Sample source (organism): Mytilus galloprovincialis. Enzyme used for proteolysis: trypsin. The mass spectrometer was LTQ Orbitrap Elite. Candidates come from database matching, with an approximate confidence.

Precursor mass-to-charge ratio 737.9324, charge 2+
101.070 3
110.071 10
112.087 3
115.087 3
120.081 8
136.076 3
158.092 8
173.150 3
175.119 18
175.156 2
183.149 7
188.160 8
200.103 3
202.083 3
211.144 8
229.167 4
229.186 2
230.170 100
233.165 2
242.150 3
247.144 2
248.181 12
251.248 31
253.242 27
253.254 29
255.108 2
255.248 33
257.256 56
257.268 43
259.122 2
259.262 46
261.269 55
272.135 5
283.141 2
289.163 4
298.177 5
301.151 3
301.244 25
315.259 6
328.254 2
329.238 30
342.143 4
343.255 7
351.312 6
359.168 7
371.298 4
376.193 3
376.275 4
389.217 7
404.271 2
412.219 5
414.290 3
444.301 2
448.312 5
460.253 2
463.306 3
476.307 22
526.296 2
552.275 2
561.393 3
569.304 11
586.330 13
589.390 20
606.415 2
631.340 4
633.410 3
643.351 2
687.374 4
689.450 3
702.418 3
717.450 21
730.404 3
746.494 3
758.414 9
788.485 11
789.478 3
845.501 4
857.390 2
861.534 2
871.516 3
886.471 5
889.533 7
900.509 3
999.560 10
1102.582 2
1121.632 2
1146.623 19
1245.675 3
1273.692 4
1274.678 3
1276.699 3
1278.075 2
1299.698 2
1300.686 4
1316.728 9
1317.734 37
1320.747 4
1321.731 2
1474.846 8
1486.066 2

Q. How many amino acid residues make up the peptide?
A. The peptide is 11 residues long.

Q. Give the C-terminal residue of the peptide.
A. The residue is arginine (R).

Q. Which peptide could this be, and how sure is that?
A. (+229.16)-VFLQATPLSNR
Match confidence: secure, 99%

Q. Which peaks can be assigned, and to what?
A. 101.070 immonium Q | 112.087 immonium R-NH3 | 120.081 immonium F | 158.092 y1-NH3 | 175.119 y1 | 230.170 intact tag | 272.135 y2-NH3 | 283.141 int QAT-H2O | 289.163 y2 | 298.177 int PLS | 301.151 int QAT | 301.244 a1 | 329.238 b1 | 359.168 y3-NH3 | 376.193 y3 | 389.217 int FLQ | 412.219 int PLSN | 448.312 a2 | 460.253 int FLQA | 476.307 b2 | 561.393 a3 | 569.304 y5-NH3 | 586.330 y5 | 589.390 b3 | 687.374 y6 | 689.450 a4 | 717.450 b4 | 758.414 y7 | 788.485 b5 | 861.534 a6 | 871.516 b6-H2O | 886.471 y8 | 889.533 b6 | 999.560 y9 | 1146.623 y10

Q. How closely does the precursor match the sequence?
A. m/z calculated: 737.9326. Resulting error: -0.3 ppm.

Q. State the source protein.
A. Uncharacterized protein (MGAL_10B090484, A0A8B6DA69), residues 241 to 251.

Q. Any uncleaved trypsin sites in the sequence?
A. No, none.

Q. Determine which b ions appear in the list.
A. b1, b2, b3, b4, b5 and b6.